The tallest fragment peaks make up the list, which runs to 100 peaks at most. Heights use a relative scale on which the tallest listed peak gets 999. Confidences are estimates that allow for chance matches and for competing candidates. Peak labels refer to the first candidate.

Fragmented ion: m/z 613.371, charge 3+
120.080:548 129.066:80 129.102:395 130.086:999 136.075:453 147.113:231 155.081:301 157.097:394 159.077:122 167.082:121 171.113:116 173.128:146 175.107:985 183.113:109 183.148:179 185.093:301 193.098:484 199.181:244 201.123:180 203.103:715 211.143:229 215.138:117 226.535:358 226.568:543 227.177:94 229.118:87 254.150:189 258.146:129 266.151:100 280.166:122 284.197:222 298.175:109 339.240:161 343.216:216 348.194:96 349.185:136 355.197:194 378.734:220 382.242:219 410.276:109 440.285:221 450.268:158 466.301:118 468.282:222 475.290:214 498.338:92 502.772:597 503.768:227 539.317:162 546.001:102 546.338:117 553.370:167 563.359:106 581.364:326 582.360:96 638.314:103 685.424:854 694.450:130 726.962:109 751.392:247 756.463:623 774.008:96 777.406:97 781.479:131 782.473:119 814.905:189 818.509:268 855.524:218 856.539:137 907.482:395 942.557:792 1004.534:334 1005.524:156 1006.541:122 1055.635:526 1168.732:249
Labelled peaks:
- y1+, 147.113
- y4+, 475.290
- y6+, 685.424
- y6++, 343.216
- y7+, 756.463
- y7++, 378.734
- y8+, 855.524
- y9+, 942.557
- y10+, 1055.635
- y11+, 1168.732
- y16++, 818.509
- b2+, 203.103
- y1-H2O+, 129.102
- y1-NH3+, 130.086
- y2-H2O+, 258.146
- b2-H2O+, 185.093
- a2+, 175.107
- int. PSL-H2O, 280.166
- int. LGL, 284.197
- int. PSL, 298.175
- int. PIK, 339.240
- int. PSLG, 355.197
- int. APIK, 410.276
- int. PSLGL, 468.282
- int. PIKAE, 539.317
- int. PSLGLL, 581.364
Best hit: TTPSLGLLLSVAPIKAEK
Chance of being right: 99%
PTMs: none; Elemental formula: C84H148N20O25; Calculated monoisotopic mass: 1837.0925 Da; Bonds covered: 9 of 17; Source protein: Alcohol dehydrogenase, class IV (Ferpe_1767, H9UE77); Location: 371-388; Protein's organism: Fervidobacterium pennivorans; Measured neutral mass: 1837.091 Da; Termini: one end was not made by the enzyme

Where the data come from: The material is from Fervidobacterium pennivorans DSM 9078. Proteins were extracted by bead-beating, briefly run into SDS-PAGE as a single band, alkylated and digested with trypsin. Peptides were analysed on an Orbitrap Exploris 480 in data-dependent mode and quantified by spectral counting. The digesting enzyme was trypsin. Measured on Orbitrap Exploris 480.